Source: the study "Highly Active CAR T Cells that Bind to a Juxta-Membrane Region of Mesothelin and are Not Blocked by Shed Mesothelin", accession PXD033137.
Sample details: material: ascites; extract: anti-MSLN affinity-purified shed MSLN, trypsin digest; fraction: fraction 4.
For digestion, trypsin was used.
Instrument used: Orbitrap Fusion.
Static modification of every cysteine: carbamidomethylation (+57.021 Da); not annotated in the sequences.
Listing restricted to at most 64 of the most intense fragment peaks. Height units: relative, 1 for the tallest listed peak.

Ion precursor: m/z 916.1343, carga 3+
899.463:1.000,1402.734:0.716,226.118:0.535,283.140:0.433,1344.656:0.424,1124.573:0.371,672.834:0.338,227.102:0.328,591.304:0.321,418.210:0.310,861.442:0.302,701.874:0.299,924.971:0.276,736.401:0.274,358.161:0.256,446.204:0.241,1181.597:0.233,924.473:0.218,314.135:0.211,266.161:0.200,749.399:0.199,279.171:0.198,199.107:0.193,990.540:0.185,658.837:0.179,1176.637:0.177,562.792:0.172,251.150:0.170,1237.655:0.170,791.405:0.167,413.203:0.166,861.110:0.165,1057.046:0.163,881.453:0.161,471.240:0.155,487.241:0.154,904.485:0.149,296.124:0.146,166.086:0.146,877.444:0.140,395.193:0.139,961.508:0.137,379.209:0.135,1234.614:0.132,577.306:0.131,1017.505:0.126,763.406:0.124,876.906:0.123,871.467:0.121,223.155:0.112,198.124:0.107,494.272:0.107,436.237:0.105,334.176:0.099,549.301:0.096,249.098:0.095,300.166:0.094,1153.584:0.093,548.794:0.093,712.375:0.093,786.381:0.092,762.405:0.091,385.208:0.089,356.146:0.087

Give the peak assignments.
166.086 → y(1)
198.124 → internal PQ-CO
199.107 → internal PE-CO
223.155 → internal HL-CO
226.118 → internal PQ
227.102 → internal PE
251.150 → internal HL
266.161 → b(2)
279.171 → y(2)
283.140 → internal PQG
296.124 → internal PES-H2O
314.135 → internal PES
334.176 → internal LGY
358.161 → internal LDE
379.209 → internal IQH
413.203 → internal PESV
446.204 → internal YPQG
494.272 → b(4)
562.792 → b(9)++
591.304 → b(10)++
672.834 → b(11)++
701.874 → y(12)++
736.401 → b(6)
749.399 → y(6)
871.467 → a(7)
881.453 → b(7)-H2O
899.463 → b(7)
924.473 → y(16)++
924.971 → y(16)++ 13C
990.540 → y(8)
1124.573 → b(9)
1176.637 → y(10)
1181.597 → b(10)
1234.614 → b(21)++
1344.656 → b(11)
1402.734 → y(12)

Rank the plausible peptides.
- HKLDELYPQGYPESVIQHLGYLF	0.99

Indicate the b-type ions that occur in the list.
b2, b4, b6, b7, b9, b10, b11 and b21.

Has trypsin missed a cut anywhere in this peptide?
Missed after K2; count 1.

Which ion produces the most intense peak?
Peak at m/z 899.463, assigned b(7): the first 7 residues (HKLDELY), charge 1+.

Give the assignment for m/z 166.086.
The ion observed at m/z 166.086 is y(1). It represents the last residue (F), charge 1+.